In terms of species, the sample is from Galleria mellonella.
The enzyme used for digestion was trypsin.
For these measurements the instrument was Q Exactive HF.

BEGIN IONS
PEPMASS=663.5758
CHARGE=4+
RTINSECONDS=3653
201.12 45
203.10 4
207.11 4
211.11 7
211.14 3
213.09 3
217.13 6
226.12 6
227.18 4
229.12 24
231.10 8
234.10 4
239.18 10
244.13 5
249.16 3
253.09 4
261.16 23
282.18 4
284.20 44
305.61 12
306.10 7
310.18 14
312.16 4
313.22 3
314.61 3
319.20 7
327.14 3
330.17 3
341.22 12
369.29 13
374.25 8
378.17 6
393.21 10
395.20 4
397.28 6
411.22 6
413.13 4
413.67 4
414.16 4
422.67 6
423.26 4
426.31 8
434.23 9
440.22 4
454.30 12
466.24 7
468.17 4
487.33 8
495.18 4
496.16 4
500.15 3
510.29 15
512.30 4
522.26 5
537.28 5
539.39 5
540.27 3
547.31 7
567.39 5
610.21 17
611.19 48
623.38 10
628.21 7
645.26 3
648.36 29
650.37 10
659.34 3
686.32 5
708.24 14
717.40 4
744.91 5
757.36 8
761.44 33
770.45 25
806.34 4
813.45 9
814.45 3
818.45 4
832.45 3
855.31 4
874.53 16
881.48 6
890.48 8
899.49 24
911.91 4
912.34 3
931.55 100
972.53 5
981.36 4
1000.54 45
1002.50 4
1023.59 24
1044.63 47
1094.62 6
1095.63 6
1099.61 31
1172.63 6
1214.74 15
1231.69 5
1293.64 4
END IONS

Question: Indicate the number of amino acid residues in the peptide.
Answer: 23 residues.

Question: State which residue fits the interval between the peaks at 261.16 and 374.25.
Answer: The step is 113.09; leucine or isoleucine (L/I) has residue mass 113.08 and matches it.

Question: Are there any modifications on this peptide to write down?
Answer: Affirmative: carbamidomethylation on C3.

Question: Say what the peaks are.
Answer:
ion	m/z
y2-NH3	244.13
y2	261.16
int(APL)	282.18
b5-H2O^2	305.61
b5-NH3^2	306.10
b5^2	314.61
int(LIN)	341.22
y3	374.25
int(C(+57.02)HD)	413.13
int(LYY)	440.22
y4	487.33
b4-H2O	495.18
b4-NH3	496.16
y8^2	512.30
int(PLYY)	537.28
b5-H2O	610.21
b5-NH3	611.19
b5	628.21
b12-H2O^2	645.26
b6-NH3	708.24
y13^2	744.91
b15-NH3^2	806.34
y6	813.45
y14^2	818.45
b7-NH3	855.31
y16-H2O^2	881.48
y16^2	890.48
b8-NH3	912.34
y8	1023.59
y9	1094.62
y9 13C	1095.63
y10	1231.69

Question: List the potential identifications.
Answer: QSC(+57.02)HDPFGSFSGLHAPLYYLINK [high, 99%]
Probably mixed in: EVVTEFLSLYK (2+, m/z 664.36): b2 229.12, y2 310.18, y3 423.26, y4 510.29, y5 623.38, y6 770.45, y7 899.49, y8 1000.54, y9 1099.61